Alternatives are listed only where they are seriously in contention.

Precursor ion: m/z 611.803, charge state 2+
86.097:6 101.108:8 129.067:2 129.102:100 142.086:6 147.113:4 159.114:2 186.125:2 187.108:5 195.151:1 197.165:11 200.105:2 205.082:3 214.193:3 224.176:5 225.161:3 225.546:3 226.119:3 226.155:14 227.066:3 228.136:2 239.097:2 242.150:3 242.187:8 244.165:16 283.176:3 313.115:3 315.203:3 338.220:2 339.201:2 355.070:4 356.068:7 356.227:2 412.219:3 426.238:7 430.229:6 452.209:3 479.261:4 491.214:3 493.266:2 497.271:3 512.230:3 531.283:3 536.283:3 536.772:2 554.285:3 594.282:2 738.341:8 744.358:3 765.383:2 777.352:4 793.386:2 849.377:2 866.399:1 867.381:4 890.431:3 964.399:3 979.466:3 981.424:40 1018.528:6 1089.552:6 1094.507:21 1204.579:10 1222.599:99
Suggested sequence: KIDGM[+15.9949]DVDSVK, 0.75; else something unlisted, 0.25
Measured neutral mass: 1221.591 Da
Marked peaks:
86.097 6 imm L/I
101.108 8 a1
129.067 2 ?
129.102 100 y1-H2O
142.086 6 ?
147.113 4 y1
159.114 2 ?
186.125 2 ?
187.108 5 ?
195.151 1 ?
197.165 11 ?
200.105 2 ?
205.082 3 ?
214.193 3 a2
224.176 5 b2-H2O
225.161 3 b2-NH3
225.546 3 ?
226.119 3 ?
226.155 14 ?
227.066 3 ?
228.136 2 ?
239.097 2 ?
242.150 3 ?
242.187 8 b2
244.165 16 ?
283.176 3 ?
313.115 3 ?
315.203 3 y3-H2O
338.220 2 ?
339.201 2 b3-H2O
355.070 4 ?
356.068 7 ?
356.227 2 ?
412.219 3 ?
426.238 7 ?
430.229 6 y4-H2O
452.209 3 ?
479.261 4 ?
491.214 3 y9++
493.266 2 ?
497.271 3 b5-CH4SO
512.230 3 ?
531.283 3 ?
536.283 3 ?
536.772 2 ?
554.285 3 ?
594.282 2 ?
738.341 8 ?
744.358 3 ?
765.383 2 ?
777.352 4 ?
793.386 2 ?
849.377 2 y8-NH3
866.399 1 y8
867.381 4 ?
890.431 3 ?
964.399 3 y9-NH3
979.466 3 ?
981.424 40 y9
1018.528 6 ?
1089.552 6 ?
1094.507 21 y10
1204.579 10 ?
1222.599 99 prec

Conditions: Biological source: Saccharomyces cerevisiae. Conditions of this sample: material: cell lysate; extract: GFP-Trap immunoprecipitate. Digest: trypsin. Acquisition was done on Q Exactive HF. Note that fragments of known charge are reported as if singly charged.